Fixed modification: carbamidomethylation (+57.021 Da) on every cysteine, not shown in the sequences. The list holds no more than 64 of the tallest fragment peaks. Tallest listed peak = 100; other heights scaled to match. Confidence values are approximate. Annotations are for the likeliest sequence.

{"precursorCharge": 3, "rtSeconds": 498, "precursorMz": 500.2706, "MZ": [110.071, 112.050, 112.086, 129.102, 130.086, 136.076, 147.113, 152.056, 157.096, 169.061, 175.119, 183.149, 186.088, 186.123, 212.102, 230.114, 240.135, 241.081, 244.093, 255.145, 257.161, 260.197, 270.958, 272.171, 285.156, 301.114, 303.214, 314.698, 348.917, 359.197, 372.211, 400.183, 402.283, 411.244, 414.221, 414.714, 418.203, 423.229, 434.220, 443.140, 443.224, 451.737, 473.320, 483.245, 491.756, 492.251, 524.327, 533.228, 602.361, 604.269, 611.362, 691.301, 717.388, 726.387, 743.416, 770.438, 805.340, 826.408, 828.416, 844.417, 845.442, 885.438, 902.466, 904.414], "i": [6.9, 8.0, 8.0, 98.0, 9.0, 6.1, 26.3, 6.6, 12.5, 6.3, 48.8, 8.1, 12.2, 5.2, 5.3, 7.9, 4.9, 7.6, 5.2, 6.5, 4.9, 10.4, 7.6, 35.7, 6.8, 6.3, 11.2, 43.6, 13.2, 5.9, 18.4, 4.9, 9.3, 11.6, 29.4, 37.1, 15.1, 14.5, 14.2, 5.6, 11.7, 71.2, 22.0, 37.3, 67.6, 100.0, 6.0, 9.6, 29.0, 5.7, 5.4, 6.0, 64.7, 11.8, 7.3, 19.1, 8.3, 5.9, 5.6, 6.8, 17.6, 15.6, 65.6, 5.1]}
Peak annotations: [(112.086, "imm. R-NH3"), (175.119, "y1"), (240.135, "b3-NH3"), (257.161, "b3"), (418.203, "y4"), (533.228, "y5"), (604.269, "y6"), (691.301, "y7"), (805.340, "y8"), (904.414, "y9")]
Best match: AKGKPIVNSADAGDR
Confidence in the match: 90%
Bond coverage: 8 of 14
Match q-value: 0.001
Measured neutral mass: 1497.790 Da
Order not shown by the fragments: A1-G3, K4-I6, A12-D14

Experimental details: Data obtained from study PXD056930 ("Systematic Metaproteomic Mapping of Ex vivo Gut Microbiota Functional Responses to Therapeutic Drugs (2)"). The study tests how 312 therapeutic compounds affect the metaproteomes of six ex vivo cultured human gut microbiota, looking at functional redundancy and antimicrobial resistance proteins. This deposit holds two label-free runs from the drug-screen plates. Sample details: organism: human gut metagenome; material: feces (ex vivo cultured gut microbiota). The proteins had been digested by trypsin. How were the spectra acquired? On Orbitrap Exploris 480, using HCD.